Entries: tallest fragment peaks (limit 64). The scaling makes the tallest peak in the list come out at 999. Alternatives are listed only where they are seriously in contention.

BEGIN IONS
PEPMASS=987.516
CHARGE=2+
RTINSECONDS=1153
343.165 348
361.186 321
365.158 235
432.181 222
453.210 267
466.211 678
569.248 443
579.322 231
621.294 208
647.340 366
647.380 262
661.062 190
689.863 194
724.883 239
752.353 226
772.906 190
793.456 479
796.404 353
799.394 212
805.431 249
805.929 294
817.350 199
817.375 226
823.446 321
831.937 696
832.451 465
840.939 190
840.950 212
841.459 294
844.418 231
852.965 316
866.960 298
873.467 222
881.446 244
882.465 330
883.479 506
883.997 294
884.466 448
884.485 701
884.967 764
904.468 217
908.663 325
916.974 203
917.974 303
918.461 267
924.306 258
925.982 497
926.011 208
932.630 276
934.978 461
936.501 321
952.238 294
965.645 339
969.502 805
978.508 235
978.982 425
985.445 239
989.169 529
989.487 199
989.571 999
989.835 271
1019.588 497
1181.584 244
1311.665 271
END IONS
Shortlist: {"TLKPQPQPVPASYTTASTS": "very likely"}
PTMs: none
Formula: C87H140N22O30
Calculated monoisotopic mass: 1973.0106 Da
Matched intensity: 38%
Protein: Lipoma-preferred partner homolog (Lpp, Q8BFW7)
Species: Mus musculus
Order not fixed by the main ion series: T1-Q7, P8-V9, P10-A11, S12-T14
Matched peaks:
y5 466.211
b6-H2O 647.380
b7 793.456
b15²⁺ 805.431
b15²⁺+i 805.929
y8 817.350
b16-H2O²⁺ 831.937
b16-NH3²⁺ 832.451
b16²⁺ 840.950
b16²⁺+i 841.459
b8-NH3 873.467
b17²⁺ 884.466
b17²⁺+i 884.967
b18-H2O²⁺ 925.982
b18²⁺ 934.978
prec-H2O²⁺ 978.508
prec-NH3²⁺ 978.982
y10 985.445
b9 989.571
y12 1181.584

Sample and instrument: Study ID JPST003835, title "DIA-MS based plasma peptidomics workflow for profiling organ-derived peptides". Species of origin: Mus musculus. Conditions of this sample: material: kidney; extract: endogenous peptide extract. Digestion: none; peptides measured without protease treatment. Mass spectrometer: timsTOF HT.